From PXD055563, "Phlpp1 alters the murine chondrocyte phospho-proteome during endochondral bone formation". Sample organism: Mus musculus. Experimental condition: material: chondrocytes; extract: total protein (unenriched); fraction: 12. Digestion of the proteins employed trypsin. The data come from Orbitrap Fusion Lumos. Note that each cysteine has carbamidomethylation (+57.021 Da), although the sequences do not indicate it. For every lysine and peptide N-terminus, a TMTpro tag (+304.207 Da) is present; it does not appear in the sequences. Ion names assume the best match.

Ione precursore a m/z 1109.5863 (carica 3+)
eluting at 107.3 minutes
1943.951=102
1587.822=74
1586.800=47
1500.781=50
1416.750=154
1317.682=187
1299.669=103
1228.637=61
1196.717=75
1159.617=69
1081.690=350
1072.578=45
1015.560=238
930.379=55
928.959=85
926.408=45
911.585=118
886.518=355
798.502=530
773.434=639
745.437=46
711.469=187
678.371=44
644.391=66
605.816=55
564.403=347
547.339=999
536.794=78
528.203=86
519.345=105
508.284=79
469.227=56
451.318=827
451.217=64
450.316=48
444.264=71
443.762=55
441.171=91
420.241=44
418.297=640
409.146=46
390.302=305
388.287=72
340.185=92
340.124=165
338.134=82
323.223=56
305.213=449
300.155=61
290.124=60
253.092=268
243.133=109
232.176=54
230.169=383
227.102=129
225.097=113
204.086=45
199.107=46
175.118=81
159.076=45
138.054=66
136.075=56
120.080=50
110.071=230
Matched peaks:
| m/z | ion |
|---|---|
| 451.318 | y1 |
| 564.403 | y2 |
| 711.469 | y3 |
| 798.502 | y4 |
| 911.585 | y5 |
| 1081.690 | y7 |
| 418.297 | b1 |
| 547.339 | b2 |
| 644.391 | b3 |
| 773.434 | b4 |
| 886.518 | b5 |
| 1015.560 | b6 |
| 1072.578 | b7 |
| 1159.617 | b8 |
| 1317.682 | b10 |
| 1416.750 | b11 |
| 928.959 | b15 2+ |
| 1943.951 | b16 |
| 1228.637 | b9-H2O |
| 1299.669 | b10-H2O |
| 390.302 | a1 |
| 519.345 | a2 |
| 745.437 | a4 |
| 159.076 | internal-SA |
| 199.107 | internal-EP-CO |
| 225.097 | internal-SH |
| 227.102 | internal-EP |
| 243.133 | internal-EL |
| 253.092 | internal-HD |
| 300.155 | internal-LEG |
| 340.124 | internal-SHD |
| 340.185 | internal-PEL |
| 441.171 | internal-TSHD |
| 469.227 | internal-EPEL |
| 110.071 | imm(H) |
| 120.080 | imm(F) |
| 305.213 | intact tag |
Assignment: IEPELEGSSAVTSHDSSTNGLISFIK [high, 99%]
Elemental formula: C133[13C]14H238N32[15N]4O50; Error: -5.0 ppm; Cleavages seen: 18 of 25; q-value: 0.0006; Protein match: Glucose-6-phosphate isomerase (Gpi, P06745); Organism: Mus musculus